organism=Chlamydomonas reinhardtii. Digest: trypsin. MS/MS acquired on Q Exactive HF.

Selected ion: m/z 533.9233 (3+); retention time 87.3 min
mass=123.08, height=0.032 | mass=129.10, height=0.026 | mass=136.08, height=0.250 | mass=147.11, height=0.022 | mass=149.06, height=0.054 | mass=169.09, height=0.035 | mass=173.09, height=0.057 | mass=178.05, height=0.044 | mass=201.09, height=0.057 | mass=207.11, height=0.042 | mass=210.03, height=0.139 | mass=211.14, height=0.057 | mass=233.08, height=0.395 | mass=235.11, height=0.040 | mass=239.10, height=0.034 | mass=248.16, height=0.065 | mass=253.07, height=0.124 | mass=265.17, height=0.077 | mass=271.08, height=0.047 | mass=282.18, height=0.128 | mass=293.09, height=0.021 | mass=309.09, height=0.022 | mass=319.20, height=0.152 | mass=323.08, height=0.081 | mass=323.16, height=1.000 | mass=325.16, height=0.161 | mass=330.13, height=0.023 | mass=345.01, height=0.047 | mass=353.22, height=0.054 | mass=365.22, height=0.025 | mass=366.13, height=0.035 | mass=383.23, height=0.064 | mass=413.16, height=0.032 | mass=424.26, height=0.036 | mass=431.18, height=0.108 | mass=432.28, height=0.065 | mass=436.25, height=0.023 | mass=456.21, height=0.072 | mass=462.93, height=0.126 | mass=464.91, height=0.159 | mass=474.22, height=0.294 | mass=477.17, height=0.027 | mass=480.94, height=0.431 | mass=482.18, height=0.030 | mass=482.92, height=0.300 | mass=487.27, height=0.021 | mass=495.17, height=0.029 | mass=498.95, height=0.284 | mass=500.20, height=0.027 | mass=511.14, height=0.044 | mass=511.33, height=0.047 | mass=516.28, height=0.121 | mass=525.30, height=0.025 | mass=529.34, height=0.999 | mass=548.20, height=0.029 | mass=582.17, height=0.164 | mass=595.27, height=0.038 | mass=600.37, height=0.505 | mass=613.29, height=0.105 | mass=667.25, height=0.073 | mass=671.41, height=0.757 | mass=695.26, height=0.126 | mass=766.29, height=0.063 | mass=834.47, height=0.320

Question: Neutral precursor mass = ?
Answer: 1598.748 Da [(m/z − 1.00728) × 3].

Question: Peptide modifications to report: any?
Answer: Yes. Mods: trioxidation on C5.

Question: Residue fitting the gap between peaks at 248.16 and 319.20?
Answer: They sit 71.04 apart, and that matches alanine (A) (residue mass 71.04).

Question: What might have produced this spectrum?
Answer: {"AEETC[Trioxidation]LAYAAPLATK": "90%"}

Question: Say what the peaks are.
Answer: [(129.10, "y1-H2O"), (136.08, "immonium Y"), (147.11, "y1"), (173.09, "a2"), (201.09, "b2"), (207.11, "int. AY-CO"), (211.14, "int. PL"), (235.11, "int. AY"), (248.16, "y2"), (265.17, "y5^2"), (282.18, "int. APL"), (319.20, "y3"), (330.13, "b3"), (353.22, "int. AAPL"), (383.23, "int. PLAT"), (413.16, "b4-H2O"), (431.18, "b4"), (432.28, "y4"), (495.17, "int. ETC[Trioxidation]L"), (511.14, "int. EETC[Trioxidation]"), (511.33, "y5-H2O"), (529.34, "y5"), (582.17, "b5"), (600.37, "y6"), (671.41, "y7"), (695.26, "b6"), (766.29, "b7"), (834.47, "y8")]

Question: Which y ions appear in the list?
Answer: y1, y2, y3, y4, y5, y6, y7 and y8.